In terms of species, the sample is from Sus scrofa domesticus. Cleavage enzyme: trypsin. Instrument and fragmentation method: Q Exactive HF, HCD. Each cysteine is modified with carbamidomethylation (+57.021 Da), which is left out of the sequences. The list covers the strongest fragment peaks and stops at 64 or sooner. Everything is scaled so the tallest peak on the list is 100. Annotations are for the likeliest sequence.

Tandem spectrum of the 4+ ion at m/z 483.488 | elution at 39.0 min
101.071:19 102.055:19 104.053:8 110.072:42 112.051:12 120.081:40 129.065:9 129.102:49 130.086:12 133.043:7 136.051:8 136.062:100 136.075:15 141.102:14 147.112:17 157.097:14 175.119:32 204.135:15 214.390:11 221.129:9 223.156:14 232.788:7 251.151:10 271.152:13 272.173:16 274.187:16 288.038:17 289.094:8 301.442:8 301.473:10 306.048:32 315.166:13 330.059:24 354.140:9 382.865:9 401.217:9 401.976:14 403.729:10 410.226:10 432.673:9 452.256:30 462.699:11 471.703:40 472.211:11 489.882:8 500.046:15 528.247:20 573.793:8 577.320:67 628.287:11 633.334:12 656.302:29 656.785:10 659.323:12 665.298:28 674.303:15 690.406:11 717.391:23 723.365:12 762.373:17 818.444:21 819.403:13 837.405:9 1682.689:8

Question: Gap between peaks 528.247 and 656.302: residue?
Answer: Gap 128.055: glutamine (Q), residue mass 128.059.

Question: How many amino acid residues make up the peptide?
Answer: It contains 16 residues.

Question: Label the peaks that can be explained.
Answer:
175.12 → y1 +R
272.17 → y2 +P
577.32 → y5 +PAH
690.41 → y6 +L
573.79 → y10²⁺
382.87 → y10³⁺
271.15 → b2 +NR
528.25 → b4 +QE
656.30 → b5 +Q
401.22 → y7-NH3²⁺
101.07 → Imm-Q
102.06 → Imm-E
110.07 → Imm-H
133.04 → Imm-C(cam)

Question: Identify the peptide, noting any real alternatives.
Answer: NRQEQEPACQLPAHPR
Reliability: 99%

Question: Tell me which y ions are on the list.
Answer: y1, y2, y5, y6 and y10.

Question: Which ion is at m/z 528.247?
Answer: Identity of m/z 528.247: b4 - the first 4 residues (NRQE), charge 1+.

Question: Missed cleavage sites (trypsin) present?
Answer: 1 missed, following R2.